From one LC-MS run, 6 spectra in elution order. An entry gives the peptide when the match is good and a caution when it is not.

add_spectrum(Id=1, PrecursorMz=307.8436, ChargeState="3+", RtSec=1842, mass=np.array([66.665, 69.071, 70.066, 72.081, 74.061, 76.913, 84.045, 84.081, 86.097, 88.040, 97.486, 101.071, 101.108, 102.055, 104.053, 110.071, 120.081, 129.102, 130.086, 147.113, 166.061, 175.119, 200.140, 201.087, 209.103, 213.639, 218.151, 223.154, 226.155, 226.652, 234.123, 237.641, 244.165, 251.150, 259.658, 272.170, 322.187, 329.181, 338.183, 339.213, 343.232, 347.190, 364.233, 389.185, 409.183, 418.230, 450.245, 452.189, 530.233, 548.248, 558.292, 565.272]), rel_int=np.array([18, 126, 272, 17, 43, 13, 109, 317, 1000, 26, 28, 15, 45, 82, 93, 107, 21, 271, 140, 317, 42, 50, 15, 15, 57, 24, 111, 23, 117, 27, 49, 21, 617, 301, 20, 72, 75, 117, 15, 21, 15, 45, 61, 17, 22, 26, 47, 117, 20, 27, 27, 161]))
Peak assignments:
y1+	147.113
y1++	74.061
y2+	244.165
y5+	558.292
b3+	364.233
y1-H2O+	129.102
y1-NH3+	130.086
y2-H2O+	226.155
internal HA	209.103
internal LH-CO	223.154
internal LH	251.150
internal LHA	322.187
internal LHAQ	450.245
internal HAQD	452.189
imm. P	70.066
imm. Q-NH3	84.045
imm. K-NH3	84.081
imm. L/I	86.097
imm. D	88.040
imm. Q	101.071
imm. K	101.108
imm. H	110.071
Best match: ILHAQDPK (fair, 70%)

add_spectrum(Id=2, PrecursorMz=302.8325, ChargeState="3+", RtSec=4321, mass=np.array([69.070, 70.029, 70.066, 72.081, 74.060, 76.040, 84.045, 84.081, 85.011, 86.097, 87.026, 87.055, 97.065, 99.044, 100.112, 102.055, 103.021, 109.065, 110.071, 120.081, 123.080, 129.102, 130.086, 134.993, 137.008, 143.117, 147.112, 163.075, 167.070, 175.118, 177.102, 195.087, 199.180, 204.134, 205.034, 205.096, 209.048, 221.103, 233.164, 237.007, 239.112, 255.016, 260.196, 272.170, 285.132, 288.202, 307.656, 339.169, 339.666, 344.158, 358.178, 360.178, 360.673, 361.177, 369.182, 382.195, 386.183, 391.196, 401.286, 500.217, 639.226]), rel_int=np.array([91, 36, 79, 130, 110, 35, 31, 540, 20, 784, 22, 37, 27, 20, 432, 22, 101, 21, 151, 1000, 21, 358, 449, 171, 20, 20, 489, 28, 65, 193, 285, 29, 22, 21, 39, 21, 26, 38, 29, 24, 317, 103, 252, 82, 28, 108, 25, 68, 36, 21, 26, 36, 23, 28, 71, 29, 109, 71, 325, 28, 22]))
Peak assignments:
y1+	147.112
y1++	74.060
y2+	260.196
y3++	204.134
b2+	239.112
b3+	386.183
b4+	500.217
y1-H2O+	129.102
y1-NH3+	130.086
b2-H2O+	221.103
internal HF	285.132
imm. K-NH3	84.081
imm. L/I	86.097
imm. N	87.055
imm. H	110.071
imm. F	120.081
Best match: THFNFIK (firm, 98%)
Calculated mass: 905.4759 Da

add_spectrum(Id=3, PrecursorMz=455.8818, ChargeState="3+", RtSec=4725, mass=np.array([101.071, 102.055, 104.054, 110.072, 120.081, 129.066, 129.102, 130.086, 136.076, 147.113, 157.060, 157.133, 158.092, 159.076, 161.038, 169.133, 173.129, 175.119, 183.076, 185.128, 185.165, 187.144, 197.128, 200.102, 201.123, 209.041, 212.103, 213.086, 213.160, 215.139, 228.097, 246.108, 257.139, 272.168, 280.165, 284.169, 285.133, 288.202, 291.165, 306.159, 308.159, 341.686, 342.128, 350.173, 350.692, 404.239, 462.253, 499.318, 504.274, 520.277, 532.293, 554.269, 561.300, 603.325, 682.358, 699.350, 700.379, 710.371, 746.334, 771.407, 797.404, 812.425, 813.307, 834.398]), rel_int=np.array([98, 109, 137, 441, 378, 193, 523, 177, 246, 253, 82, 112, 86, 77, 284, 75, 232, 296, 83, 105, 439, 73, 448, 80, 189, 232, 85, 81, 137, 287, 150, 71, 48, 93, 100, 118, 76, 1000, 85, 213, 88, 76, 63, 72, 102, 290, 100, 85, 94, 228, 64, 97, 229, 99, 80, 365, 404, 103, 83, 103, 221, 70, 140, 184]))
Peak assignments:
y1+	147.113
y2+	284.169
y4+	532.293
y5+	603.325
y6+	700.379
y6++	350.692
y7+	771.407
y1-H2O+	129.102
y1-NH3+	130.086
y6-H2O+	682.358
y6-H2O++	341.686
a2+	209.041
internal SSA-H2O	228.097
internal SSA	246.108
internal PATFH	554.269
imm. H	110.072
imm. F	120.081
Best match: SC(mmts)SSALAPATFHK (firm, 99%)
Calculated mass: 1364.6217 Da

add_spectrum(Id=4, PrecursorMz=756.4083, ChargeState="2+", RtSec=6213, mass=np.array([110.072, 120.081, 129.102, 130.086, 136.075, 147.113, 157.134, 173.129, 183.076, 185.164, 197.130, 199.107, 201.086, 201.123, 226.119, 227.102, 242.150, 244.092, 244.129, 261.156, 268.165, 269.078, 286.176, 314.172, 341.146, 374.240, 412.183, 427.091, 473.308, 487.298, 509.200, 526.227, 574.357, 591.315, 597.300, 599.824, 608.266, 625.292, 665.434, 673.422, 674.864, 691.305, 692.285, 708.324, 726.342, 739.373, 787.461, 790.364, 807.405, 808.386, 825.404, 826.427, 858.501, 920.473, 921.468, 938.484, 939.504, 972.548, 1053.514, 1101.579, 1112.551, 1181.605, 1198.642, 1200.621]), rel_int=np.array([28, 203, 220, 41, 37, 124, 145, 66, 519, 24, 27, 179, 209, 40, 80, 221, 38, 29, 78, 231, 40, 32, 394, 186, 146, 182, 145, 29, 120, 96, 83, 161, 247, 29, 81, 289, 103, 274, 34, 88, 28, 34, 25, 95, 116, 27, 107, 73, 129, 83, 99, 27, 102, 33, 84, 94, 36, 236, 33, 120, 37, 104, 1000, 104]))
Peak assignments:
y1+	147.113
y2+	261.156
y3+	374.240
y4+	473.308
y5+	574.357
y6+	673.422
y7+	787.461
y8+	858.501
y9+	972.548
y10+	1101.579
y11+	1198.642
y11++	599.824
b2+	201.086
b3+	314.172
y1-H2O+	129.102
y1-NH3+	130.086
y2-NH3+	244.129
y11-NH3+	1181.605
y11-NH3++	591.315
b2-H2O+	183.076
b7-NH3+	708.324
a3+	286.176
internal VT-CO	173.129
internal PE-CO	199.107
internal VT	201.123
internal PE	227.102
internal EN	244.092
internal PEN	341.146
internal PENA	412.183
internal PENAN	526.227
internal PENANV	625.292
Best match: (ac)-SAIPENANVTVLNK (firm, 99%)
Calculated mass: 1510.7991 Da

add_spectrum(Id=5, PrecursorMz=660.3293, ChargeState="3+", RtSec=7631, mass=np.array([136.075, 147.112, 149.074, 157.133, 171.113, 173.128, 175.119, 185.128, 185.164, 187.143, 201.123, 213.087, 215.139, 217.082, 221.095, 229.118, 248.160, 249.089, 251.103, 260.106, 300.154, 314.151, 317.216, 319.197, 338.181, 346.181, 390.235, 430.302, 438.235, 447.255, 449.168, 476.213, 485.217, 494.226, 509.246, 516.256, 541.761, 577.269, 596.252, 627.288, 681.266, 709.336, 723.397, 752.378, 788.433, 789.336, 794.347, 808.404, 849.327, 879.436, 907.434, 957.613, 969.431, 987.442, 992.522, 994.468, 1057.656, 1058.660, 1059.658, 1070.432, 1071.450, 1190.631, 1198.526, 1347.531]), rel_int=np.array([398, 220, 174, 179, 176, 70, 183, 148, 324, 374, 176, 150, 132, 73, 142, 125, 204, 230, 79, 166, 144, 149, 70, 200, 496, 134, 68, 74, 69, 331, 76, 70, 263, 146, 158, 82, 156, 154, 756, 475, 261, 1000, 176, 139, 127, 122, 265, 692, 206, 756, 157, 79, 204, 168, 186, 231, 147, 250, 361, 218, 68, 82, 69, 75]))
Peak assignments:
y1+	147.112
y2+	248.160
y3+	319.197
y4+	390.235
y5+	447.255
y6+	596.252
y7+	709.336
y8+	808.404
y9+	879.436
y10+	992.522
y12+	1190.631
b2+	249.089
b4+	449.168
b5+	577.269
b7+	789.336
b9+	987.442
b9++	494.226
b9-H2O+	969.431
b9-H2O++	485.217
b10-H2O++	541.761
a2+	221.095
internal LA-CO	157.133
internal AV	171.113
internal LA	185.128
internal TL-CO	187.143
internal PD	213.087
internal TL	215.139
internal KPDP	438.235
Best match: M(ox)TAEKPDPTLAVIC(mmts)GAATK (firm, 99%)
Calculated mass: 1977.9574 Da

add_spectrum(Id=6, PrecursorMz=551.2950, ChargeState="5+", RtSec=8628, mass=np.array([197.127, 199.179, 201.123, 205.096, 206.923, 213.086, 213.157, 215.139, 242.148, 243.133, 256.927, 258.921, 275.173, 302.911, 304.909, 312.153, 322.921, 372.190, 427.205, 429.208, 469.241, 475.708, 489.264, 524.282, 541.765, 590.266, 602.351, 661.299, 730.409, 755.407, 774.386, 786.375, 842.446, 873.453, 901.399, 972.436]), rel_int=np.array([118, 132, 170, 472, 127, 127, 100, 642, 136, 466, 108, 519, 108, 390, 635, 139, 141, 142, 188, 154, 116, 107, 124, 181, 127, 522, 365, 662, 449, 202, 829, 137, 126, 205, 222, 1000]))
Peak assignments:
y3+	427.205
y4+	590.266
y5+	661.299
y6+	774.386
y7+	873.453
b2+	205.096
b4-H2O+	429.208
Best match: GFLESLIQLHQQKEDIVLAYHDR (good, 90%)
Calculated mass: 2751.4344 Da

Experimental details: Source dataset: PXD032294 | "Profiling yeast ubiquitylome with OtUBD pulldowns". The sample was sourced from Saccharomyces cerevisiae. Recorded for this sample: material: whole cell lysate, affinity pulldown eluate; medium: YPD; time: mid-exponential phase. The digestion used trypsin. Note that the instrument was Q Exactive.